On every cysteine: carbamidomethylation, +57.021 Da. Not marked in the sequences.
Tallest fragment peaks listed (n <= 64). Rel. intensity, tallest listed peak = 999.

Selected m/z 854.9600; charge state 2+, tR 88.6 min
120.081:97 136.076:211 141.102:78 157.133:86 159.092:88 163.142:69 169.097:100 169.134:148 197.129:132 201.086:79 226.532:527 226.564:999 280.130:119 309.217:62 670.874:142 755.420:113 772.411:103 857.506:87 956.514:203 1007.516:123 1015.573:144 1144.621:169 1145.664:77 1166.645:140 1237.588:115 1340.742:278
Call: EAPAPVESALQAALDVK, good, 90%
Mods: none | Elemental formula: C75H125N19O26 | Calculated monoisotopic mass: 1707.9043 Da | Matched intensity: 23% | Cleavages seen: 5 of 16 | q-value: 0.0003 | Protein: Nucleolar protein 58 (FOMPIDRAFT_1159146, S8FXZ5) | Location: 447-463 | Stretches of unproven order: E1-A2, P3-A4, P5-V6, S8-A9, L10-K17
What each peak is: 857.506 [y8], 1015.573 [y10], 1144.621 [y11], 1340.742 [y13], 670.874 [y13++], 201.086 [b2], 280.130 [b3-H2O]

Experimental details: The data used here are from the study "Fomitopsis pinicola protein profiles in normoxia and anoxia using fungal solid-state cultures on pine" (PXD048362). The material is from Fomitopsis pinicola. Proteins were cut into peptides with trypsin. Measurements were performed with Orbitrap Exploris 480 as the instrument.